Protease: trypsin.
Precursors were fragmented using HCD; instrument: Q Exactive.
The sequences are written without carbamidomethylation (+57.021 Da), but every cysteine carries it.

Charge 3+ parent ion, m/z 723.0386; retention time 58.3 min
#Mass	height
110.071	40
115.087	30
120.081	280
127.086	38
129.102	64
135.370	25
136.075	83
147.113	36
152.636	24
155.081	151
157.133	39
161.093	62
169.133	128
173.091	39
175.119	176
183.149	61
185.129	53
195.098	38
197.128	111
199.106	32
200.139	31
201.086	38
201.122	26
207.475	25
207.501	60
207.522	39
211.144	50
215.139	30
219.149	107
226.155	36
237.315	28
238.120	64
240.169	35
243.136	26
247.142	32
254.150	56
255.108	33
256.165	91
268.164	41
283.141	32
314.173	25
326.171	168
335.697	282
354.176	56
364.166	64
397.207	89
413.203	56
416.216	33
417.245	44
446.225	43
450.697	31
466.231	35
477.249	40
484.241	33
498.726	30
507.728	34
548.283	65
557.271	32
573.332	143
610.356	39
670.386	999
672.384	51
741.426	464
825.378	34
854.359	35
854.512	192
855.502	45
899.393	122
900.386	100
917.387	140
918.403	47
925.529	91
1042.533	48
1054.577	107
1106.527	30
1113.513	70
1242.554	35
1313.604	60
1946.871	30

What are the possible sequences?
GPIENDGFSPVEAIAPGVIER - 99%

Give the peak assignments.
ion	m/z
y6	670.386
y7	741.426
y6++	335.697
imm F	120.081
y8	854.512
y1	175.119
int. PVE	326.171
b2	155.081
y5	573.332
b9	917.387
int. PV-CO	169.133
b9-H2O	899.393
int. PV	197.128
y10	1054.577
b9-NH3	900.386
int. AIA	256.165
y9	925.529
b4	397.207
b11	1113.513
int. PI-CO	183.149
b13	1313.604
int. PGV	254.150
int. SPVE	413.203
int. AI	185.129
int. PI	211.144
y3	417.245
b3	268.164
int. EA-CO	173.091
int. AI-CO	157.133
int. EA	201.086
a2	127.086
b12	1242.554
a3	240.169
int. EAI	314.173

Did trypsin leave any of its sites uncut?
No.